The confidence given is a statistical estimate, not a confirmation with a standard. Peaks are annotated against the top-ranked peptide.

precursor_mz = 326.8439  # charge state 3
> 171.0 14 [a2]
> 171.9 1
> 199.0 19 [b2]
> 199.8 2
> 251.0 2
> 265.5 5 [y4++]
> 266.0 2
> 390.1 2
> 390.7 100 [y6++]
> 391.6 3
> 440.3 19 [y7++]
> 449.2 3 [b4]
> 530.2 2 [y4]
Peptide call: VVLHPNYH
Conf.: medium, 75%
Lower-ranked matches: none

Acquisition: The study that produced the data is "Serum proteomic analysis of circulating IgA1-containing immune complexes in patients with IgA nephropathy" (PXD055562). The biological material was derived from Homo sapiens. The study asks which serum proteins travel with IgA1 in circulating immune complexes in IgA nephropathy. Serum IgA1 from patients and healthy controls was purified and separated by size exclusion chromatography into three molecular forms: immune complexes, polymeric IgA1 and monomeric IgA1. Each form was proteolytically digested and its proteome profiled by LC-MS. The protease used was trypsin. The peptides were measured on LTQ Orbitrap Velos. Expect fragment mass errors of up to 0.5 m/z.